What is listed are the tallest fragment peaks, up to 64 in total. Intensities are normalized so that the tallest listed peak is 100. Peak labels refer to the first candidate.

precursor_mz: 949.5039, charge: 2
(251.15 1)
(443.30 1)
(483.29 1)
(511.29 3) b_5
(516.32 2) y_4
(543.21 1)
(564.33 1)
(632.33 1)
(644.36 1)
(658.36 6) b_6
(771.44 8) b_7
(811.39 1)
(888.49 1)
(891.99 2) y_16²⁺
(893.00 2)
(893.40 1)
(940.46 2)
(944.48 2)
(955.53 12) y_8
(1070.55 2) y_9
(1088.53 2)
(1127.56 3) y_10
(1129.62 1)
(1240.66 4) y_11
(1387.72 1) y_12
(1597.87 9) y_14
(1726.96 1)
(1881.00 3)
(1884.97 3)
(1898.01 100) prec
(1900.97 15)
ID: DGKPLFLGDPNVELLDR
Confidence: firm, 99%
Other possibilities: none
Modified residues: none; Elemental formula: C85H136N22O27; Theoretical neutral mass: 1896.9945 Da; Error: -0.7 ppm; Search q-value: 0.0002; Protein's organism: Homo sapiens; Order taken from the database: G2-K3, P4-L5, P10-E13, L14-R17

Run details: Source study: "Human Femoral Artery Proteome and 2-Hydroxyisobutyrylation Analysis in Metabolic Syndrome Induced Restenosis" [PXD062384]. Taxonomy: Homo sapiens. Digest: trypsin. Acquisition instrument: timsTOF Pro. Charge deconvolution was applied to those fragments whose charge was readable.